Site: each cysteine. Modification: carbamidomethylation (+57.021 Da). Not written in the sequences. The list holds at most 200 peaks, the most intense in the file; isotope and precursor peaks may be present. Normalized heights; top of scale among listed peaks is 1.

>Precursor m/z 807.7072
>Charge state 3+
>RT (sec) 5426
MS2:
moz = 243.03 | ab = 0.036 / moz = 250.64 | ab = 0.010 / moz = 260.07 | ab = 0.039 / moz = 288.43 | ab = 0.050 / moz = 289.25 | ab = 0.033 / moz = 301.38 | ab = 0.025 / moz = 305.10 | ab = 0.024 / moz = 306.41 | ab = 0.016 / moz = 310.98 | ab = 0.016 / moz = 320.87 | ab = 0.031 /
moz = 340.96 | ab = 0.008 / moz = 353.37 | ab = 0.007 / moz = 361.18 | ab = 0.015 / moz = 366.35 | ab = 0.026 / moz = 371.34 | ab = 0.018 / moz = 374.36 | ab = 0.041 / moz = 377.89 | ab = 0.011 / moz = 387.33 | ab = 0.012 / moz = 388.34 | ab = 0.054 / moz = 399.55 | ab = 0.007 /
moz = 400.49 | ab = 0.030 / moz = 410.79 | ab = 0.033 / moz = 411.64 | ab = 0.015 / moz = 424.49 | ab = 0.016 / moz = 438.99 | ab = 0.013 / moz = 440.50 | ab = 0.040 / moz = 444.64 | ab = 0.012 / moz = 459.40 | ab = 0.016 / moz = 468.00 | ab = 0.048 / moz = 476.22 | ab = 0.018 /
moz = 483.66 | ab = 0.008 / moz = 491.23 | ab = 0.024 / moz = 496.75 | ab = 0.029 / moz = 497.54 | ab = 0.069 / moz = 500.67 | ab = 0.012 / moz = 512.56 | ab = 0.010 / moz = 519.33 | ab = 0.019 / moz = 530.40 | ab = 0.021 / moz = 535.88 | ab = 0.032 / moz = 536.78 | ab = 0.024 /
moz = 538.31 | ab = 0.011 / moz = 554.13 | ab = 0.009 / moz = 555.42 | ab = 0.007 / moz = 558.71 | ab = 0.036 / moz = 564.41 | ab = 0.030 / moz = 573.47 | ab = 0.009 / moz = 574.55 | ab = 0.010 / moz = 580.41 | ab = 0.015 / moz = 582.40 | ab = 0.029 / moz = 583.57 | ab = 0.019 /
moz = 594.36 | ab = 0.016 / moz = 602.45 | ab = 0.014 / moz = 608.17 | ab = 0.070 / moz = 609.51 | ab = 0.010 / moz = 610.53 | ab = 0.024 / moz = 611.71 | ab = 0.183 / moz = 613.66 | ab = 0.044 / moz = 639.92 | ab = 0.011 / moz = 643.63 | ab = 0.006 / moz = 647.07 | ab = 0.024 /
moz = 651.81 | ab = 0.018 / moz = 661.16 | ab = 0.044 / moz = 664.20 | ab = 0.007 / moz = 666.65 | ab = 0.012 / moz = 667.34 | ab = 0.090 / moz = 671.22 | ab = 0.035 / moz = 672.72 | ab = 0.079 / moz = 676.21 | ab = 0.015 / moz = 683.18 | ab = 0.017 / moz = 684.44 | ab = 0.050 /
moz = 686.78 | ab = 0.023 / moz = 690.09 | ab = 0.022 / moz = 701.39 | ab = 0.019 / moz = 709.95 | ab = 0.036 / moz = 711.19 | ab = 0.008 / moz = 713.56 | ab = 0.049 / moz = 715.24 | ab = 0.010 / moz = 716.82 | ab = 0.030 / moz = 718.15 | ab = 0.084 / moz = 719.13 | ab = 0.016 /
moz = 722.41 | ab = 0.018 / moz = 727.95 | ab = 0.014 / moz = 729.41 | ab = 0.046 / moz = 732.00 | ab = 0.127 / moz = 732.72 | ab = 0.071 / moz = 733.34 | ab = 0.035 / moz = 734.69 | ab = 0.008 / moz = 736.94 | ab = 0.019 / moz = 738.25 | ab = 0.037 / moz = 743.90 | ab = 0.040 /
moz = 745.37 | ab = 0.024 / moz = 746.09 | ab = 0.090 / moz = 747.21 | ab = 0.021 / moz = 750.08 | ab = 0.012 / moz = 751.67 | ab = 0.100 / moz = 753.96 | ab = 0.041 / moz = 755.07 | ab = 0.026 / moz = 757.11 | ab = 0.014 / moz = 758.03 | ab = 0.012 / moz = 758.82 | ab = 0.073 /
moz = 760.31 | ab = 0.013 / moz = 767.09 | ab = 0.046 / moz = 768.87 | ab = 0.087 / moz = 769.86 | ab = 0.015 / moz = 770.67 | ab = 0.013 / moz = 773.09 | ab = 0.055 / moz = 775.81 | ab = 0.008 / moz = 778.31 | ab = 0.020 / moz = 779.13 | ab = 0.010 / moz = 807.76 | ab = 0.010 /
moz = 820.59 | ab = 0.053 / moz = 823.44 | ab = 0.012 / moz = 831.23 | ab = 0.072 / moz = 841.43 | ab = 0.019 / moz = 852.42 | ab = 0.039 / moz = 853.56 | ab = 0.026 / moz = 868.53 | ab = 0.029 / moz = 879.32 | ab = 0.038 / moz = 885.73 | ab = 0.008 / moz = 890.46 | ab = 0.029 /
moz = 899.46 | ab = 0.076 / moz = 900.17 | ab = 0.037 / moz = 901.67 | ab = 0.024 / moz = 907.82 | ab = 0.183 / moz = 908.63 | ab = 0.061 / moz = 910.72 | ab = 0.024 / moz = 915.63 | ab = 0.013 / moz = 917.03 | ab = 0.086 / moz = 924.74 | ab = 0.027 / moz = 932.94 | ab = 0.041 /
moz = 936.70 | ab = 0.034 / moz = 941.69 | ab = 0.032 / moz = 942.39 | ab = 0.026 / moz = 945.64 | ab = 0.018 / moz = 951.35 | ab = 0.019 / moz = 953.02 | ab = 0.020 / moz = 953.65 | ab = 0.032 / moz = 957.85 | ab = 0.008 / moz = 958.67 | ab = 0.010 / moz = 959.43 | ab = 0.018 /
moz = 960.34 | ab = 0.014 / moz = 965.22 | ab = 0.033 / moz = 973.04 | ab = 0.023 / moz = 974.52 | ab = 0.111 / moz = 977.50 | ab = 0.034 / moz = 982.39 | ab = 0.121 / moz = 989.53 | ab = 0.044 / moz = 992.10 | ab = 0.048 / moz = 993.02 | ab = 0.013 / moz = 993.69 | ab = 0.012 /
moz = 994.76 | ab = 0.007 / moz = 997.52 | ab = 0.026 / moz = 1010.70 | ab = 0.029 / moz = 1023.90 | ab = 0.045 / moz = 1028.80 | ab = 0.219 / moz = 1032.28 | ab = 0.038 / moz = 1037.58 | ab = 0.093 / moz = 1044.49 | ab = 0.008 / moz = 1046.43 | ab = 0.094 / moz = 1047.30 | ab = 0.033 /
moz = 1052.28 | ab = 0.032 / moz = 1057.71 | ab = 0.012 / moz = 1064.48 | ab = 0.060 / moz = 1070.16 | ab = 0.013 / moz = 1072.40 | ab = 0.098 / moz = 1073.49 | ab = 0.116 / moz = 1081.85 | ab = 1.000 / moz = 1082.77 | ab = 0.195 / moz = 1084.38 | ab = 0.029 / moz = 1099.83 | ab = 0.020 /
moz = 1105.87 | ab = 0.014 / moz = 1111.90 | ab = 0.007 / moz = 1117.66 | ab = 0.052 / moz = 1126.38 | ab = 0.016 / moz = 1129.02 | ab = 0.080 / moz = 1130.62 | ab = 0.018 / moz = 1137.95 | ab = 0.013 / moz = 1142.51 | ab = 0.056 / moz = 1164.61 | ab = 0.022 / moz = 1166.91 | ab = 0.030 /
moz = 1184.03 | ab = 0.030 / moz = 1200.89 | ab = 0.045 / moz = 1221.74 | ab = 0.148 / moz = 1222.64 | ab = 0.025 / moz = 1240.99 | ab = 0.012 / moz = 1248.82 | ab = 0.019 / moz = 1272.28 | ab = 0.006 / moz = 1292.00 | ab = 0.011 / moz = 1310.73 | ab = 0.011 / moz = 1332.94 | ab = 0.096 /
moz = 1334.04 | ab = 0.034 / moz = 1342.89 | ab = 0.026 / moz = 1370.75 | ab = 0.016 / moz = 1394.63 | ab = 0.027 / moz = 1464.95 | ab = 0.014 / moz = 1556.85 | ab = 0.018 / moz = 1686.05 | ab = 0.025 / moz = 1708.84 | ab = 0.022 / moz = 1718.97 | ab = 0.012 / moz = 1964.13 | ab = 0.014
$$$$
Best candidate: MQAQMQLQLQGGDGDSGVHGQHV
ID confidence: very strong
Modified residues: none | Elemental formula: C98H157N33O35S2 | Monoisotopic mass: 2420.0961 Da | Intensity explained: 29% | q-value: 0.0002 | From protein: Septin-2 (SEPTIN2, Q2NKY7) | Organism: Bos taurus | Stretches of unproven order: M1-Q2, Q4-Q6, Q10-S16, G17-H22
What each peak is:
  260.07 b2
  611.71 y13 2+ or y18 3+
  718.15 b6
  719.13 b6 13C
  732.00 y15 2+
  733.34 y7
  768.87 b22 3+
  831.23 b7
  852.42 y17 2+
  907.82 y18-NH3 2+ or y18-H2O 2+
  974.52 y10-H2O
  982.39 b19-H2O 2+ or y19 2+
  1046.43 y20 2+
  1072.40 b9
  1081.85 y21 2+

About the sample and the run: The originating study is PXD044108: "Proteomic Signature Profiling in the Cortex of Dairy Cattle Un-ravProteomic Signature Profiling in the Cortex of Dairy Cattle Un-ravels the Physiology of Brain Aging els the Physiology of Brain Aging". In terms of species, the sample is from Bos taurus. Sample conditions: material: brain cortex; health: healthy; treatment: aged (16-24 years). Proteolysis: trypsin. Fragmentation was carried out by CID, with LTQ Orbitrap as the instrument. Low-resolution MS/MS; allow 0.5 m/z on fragment masses.